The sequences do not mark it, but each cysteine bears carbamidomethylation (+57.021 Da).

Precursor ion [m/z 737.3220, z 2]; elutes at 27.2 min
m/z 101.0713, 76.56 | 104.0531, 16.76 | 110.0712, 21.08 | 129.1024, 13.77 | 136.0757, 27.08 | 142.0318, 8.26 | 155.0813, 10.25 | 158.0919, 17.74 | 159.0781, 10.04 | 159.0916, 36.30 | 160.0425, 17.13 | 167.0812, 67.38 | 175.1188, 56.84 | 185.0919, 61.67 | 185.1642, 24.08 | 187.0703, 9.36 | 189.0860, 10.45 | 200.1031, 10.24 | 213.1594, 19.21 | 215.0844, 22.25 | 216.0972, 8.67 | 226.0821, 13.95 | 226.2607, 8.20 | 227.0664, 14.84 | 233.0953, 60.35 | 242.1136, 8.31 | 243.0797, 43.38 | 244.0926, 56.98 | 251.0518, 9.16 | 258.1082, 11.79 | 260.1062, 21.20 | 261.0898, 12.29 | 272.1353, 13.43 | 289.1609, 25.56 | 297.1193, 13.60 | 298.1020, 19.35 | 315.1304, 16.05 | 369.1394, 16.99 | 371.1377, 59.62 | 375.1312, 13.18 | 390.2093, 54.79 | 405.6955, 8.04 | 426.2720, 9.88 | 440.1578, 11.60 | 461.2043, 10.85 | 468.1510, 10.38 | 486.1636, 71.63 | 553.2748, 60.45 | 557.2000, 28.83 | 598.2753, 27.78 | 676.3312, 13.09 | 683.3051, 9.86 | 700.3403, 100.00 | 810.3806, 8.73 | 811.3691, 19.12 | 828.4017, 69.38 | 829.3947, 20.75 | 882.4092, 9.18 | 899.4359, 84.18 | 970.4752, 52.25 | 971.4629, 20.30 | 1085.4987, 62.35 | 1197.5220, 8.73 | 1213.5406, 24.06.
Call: EMQDAAQFYTNR (99%)
Modified residues: none
Elemental formula: C62H92N18O22S
Calculated monoisotopic mass: 1472.6354 Da
Backbone bonds with an ion: 10 of 11
Precursor neutral mass: 1472.629 Da
Residues whose order the peaks leave open: E1-M2
Assigned peaks: 175.1188 y1 +R | 289.1609 y2 +N | 390.2093 y3 +T | 553.2748 y4 +Y | 700.3403 y5 +F | 828.4017 y6 +Q | 899.4359 y7 +A | 970.4752 y8 +A | 1085.4987 y9 +D | 261.0898 b2 +EM | 158.0919 y1-NH3 | 272.1353 y2-NH3 | 810.3806 y6-H2O | 811.3691 y6-NH3 | 405.6955 y6-H2O 2+ | 882.4092 y7-NH3 | 598.2753 y10-H2O 2+ | 243.0797 b2-H2O | 371.1377 b3-H2O | 486.1636 b4-H2O | 557.2000 b5-H2O | 233.0953 a2 | 159.0781 internal DA-CO | 187.0703 internal DA | 200.1031 internal AQ | 216.0972 internal TN | 244.0926 internal QD | 258.1082 internal DAA | 260.1062 internal MQ | 315.1304 internal QDA | 375.1312 internal MQD | 101.0713 immonium Q | 104.0531 immonium M | 136.0757 immonium Y

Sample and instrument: Sampled organism(s): Salmo salar. Conditions of this sample: material: blood serum. Cleaved with trypsin. Which instrument and fragmentation? Q Exactive and HCD.